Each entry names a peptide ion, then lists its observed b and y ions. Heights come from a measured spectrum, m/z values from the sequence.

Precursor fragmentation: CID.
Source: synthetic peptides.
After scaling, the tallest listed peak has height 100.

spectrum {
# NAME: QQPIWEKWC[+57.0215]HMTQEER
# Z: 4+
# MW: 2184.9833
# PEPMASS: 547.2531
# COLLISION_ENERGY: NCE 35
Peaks
175.119[4] "y1"
217.106[1] "y3^2+"
257.124[4] "b2"
281.135[1] "y4^2+"
304.162[22] "y2"
331.659[3] "y5^2+"
354.177[1] "b3"
364.152[1] "y8^3+"
397.179[12] "y6^2+"
426.178[8] "y9^3+"
433.204[8] "y3"
465.221[5] "b10^3+"
465.709[5] "y7^2+"
467.261[2] "b4"
468.876[10] "y10^3+"
508.901[4] "b11^3+"
511.891[26] "y11^3+"
542.583[1] "b12^3+"
548.782[1] "b8^2+"
561.263[14] "y4"
573.917[100] "y12^3+"
585.269[2] "b13^3+"
611.612[12] "y13^3+"
628.284[8] "b14^3+"
628.798[8] "b9^2+"
638.763[22] "y9^2+"
653.341[3] "b5"
662.310[36] "y5"
671.298[7] "b15^3+"
686.649[3] "y15^3+"
697.327[5] "b10^2+"
702.811[14] "y10^2+"
762.847[1] "b11^2+"
767.332[9] "y11^2+"
782.383[2] "b6"
793.351[9] "y6"
860.372[13] "y12^2+"
877.401[1] "b13^2+"
910.478[1] "b7"
916.914[1] "y13^2+"
930.410[2] "y7"
965.440[1] "y14^2+"
1006.443[1] "b15^2+"
1029.470[1] "y15^2+"
1276.520[1] "y9"
}

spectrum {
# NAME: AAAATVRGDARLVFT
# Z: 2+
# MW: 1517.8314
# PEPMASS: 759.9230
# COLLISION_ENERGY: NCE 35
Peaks
214.119[1] "b3"
267.134[1] "y2"
285.156[1] "b4"
321.190[1] "b7^2+"
366.202[1] "y3"
386.203[1] "b5"
407.214[1] "b9^2+"
411.229[1] "y7^2+"
442.733[1] "b10^2+"
479.286[1] "y4"
485.272[1] "b6"
517.791[1] "y9^2+"
520.783[9] "b11^2+"
567.325[1] "y10^2+"
577.325[6] "b12^2+"
617.849[1] "y11^2+"
626.860[15] "b13^2+"
635.388[4] "y5"
641.373[9] "b7"
653.367[2] "y12^2+"
688.886[4] "y13^2+"
698.394[2] "b8"
700.394[35] "b14^2+"
706.425[95] "y6"
724.404[3] "y14^2+"
813.421[100] "b9"
821.452[1] "y7"
878.473[6] "y8"
884.458[2] "b10"
1034.574[1] "y9"
1040.560[1] "b11"
1133.643[1] "y10"
1153.644[1] "b12"
1234.690[1] "y11"
1252.712[1] "b13"
1305.727[1] "y12"
1399.781[1] "b14"
1447.802[1] "y14"
}

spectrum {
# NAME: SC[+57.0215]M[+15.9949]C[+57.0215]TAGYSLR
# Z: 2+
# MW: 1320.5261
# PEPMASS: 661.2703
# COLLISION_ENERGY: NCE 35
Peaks
248.070[20] "b2"
288.203[17] "y2"
298.164[3] "y5^2+"
375.235[77] "y3"
384.206[8] "y7^2+"
395.105[6] "b3"
464.221[8] "y8^2+"
537.739[26] "y9^2+"
538.298[56] "y4"
555.136[19] "b4"
595.320[100] "y5"
656.184[4] "b5"
666.357[20] "y6"
727.221[18] "b6"
767.405[33] "y7"
784.242[17] "b7"
927.435[47] "y8"
947.306[34] "b8"
1034.338[5] "b9"
1074.471[47] "y9"
1147.422[10] "b10"
}

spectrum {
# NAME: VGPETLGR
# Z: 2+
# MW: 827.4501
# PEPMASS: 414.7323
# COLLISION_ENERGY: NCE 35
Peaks
157.097[2] "b2"
175.119[1] "y1"
232.140[3] "y2"
254.150[1] "b3"
288.161[1] "y5^2+"
336.687[100] "y6^2+"
345.224[4] "y3"
365.198[18] "y7^2+"
383.193[3] "b4"
446.272[10] "y4"
484.240[1] "b5"
575.315[3] "y5"
597.324[1] "b6"
654.346[1] "b7"
672.367[7] "y6"
729.389[8] "y7"
}

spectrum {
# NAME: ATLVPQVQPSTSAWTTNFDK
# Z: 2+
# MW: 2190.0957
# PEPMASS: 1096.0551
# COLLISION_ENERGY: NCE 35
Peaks
385.245[6] "b4"
409.208[1] "y3"
482.297[1] "b5"
523.251[2] "y4"
585.775[1] "y10^2+"
610.356[3] "b6"
624.299[3] "y5"
629.291[1] "y11^2+"
677.817[1] "y12^2+"
709.424[7] "b7"
725.346[8] "y6"
741.847[1] "y13^2+"
791.381[1] "y14^2+"
837.483[13] "b8"
855.410[1] "y15^2+"
903.936[100] "y16^2+"
911.426[6] "y7"
934.536[1] "b9"
982.463[3] "y8"
1010.013[1] "y18^2+"
1021.568[1] "b10"
1060.537[1] "y19^2+"
1069.495[4] "y9"
1122.615[1] "b11"
1170.543[2] "y10"
1209.647[2] "b12"
1257.575[3] "y11"
1280.684[3] "b13"
1354.627[70] "y12"
1466.764[12] "b14"
1482.686[21] "y13"
1567.812[1] "b15"
1581.754[8] "y14"
1668.859[1] "b16"
1709.813[1] "y15"
1782.902[1] "b17"
1806.866[40] "y16"
1905.934[1] "y17"
1929.970[1] "b18"
}